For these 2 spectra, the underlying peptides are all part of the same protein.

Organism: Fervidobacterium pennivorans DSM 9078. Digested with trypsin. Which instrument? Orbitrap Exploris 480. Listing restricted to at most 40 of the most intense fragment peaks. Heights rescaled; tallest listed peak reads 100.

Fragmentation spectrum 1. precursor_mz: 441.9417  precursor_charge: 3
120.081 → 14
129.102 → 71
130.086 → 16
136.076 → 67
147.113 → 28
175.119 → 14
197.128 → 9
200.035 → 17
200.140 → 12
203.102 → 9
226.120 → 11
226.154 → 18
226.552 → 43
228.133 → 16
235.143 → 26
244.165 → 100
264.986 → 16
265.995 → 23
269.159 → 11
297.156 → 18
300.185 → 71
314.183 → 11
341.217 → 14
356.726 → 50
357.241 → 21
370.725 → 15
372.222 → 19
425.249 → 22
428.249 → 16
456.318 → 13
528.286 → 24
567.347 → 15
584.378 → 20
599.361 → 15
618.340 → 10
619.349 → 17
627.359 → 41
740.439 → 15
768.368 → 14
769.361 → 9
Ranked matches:
1. GKRGEVIQVLPK, probability 99%
Assigned peaks: 244.17 y2+, 129.10 y1-H2O+, 627.36 b6+, 147.11 y1+, 528.29 b5+, 584.38 y5+, 226.15 y2-H2O+, 130.09 y1-NH3+, 567.35 y5-NH3+, 740.44 b7+, 370.73 b7++, 599.36 a6+, 341.22 internal VIQ, 456.32 y4+, 314.18 b6++

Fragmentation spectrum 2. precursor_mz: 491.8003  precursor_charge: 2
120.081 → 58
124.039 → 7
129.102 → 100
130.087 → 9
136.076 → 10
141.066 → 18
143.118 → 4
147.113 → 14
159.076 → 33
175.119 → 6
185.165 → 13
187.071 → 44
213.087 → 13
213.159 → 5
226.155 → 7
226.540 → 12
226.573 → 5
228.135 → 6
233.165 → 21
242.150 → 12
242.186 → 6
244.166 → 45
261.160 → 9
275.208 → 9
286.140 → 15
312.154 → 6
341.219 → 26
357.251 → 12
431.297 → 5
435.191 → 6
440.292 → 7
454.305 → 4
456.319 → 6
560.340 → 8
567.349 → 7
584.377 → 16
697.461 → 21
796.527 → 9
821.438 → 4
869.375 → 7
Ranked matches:
1. GEVIQVLPK, probability 99%
Assigned peaks: 129.10 y1-H2O+, 244.17 y2+, 187.07 b2+, 159.08 a2+, 341.22 internal VIQ, 697.46 y6+, 584.38 y5+, 286.14 b3+, 147.11 y1+, 357.25 y3+, 796.53 y7+, 130.09 y1-NH3+, 567.35 y5-NH3+, 226.16 y2-H2O+, 456.32 y4+, 454.31 internal IQVL

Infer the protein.
Large ribosomal subunit protein uL24 (rplX, H9UD86).

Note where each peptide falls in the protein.
GKRGEVIQVLPK (20-31), GEVIQVLPK (23-31).

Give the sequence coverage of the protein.
Covered: 12 of 107 residues = 11%.